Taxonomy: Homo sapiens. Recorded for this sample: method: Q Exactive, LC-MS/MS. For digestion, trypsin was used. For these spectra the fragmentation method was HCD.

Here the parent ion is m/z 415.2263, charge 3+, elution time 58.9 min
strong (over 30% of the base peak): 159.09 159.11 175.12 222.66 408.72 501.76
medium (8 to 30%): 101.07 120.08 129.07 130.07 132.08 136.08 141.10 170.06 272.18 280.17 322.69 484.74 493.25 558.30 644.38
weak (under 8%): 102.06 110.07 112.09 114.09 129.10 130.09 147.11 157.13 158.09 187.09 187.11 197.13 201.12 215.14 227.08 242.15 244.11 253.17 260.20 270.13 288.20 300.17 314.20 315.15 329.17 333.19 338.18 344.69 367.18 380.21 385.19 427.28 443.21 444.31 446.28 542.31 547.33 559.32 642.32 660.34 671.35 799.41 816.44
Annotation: a2 (101.07), imm(E) (102.06), imm(R-NH3) (112.09), b2 (129.07), y1-NH3 (158.09), imm(W) (159.09), y1 (175.12), y3++ (222.66), b3 (242.15), internal WG (244.11), internal LW-CO (272.18), y4++ (280.17), internal LW (300.17), y2-NH3 (314.20), internal WGA (315.15), y5++ (344.69), y6++ (380.21), y7++ (408.72), y3-NH3 (427.28), y3 (444.31), y8-NH3++ (493.25), y8++ (501.76), y4-NH3 (542.31), y9++ (558.30), y5-NH3 (671.35), y7-NH3 (799.41), y7 (816.44)
Proposed peptide: GALWGAEDIRR 0.99
Modified residues: none
Formula: C54H86N18O16
Theoretical neutral mass: 1242.6469 Da
Mass error: +8.1 ppm
Intensity explained: 67%
Bonds covered: 8 of 10
Protein match: Aspartate dehydrogenase domain-containing protein (ASPDH, A6ND91)
Species: Homo sapiens